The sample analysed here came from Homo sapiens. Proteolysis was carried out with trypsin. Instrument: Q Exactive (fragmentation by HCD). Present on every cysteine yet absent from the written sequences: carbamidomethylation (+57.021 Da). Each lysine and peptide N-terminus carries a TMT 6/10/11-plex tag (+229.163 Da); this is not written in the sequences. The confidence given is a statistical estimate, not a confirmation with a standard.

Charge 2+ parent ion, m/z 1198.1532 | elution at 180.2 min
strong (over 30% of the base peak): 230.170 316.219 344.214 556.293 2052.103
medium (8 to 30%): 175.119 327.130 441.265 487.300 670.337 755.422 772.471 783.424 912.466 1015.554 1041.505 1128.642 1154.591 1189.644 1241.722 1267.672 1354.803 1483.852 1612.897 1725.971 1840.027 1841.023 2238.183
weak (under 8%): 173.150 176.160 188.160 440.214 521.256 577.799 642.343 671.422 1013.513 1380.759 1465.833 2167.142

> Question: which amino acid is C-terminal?
R (arginine).

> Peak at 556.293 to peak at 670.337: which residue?
The difference is 114.044, which corresponds to asparagine (N), residue mass 114.043.

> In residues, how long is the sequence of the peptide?
Its length is 20 residues.

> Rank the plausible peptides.
NPDNLEELLLNETALGALAR
P(correct): 99%

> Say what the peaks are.
175.119,y1
230.170,intact tag
316.219,a1
327.130,internal-PDN
344.214,b1
440.214,internal-PDNL
441.265,b2
487.300,y5
556.293,b3
642.343,a4
670.337,b4
671.422,y7
755.422,a5
772.471,y8
783.424,b5
912.466,b6
1013.513,a7
1015.554,y10
1041.505,b7
1128.642,y11
1154.591,b8
1189.644,prec-NH3++
1241.722,y12
1267.672,b9
1354.803,y13
1380.759,b10
1465.833,y14-H2O
1483.852,y14
1612.897,y15
1725.971,y16
1840.027,y17
1841.023,y17 13C
2052.103,y19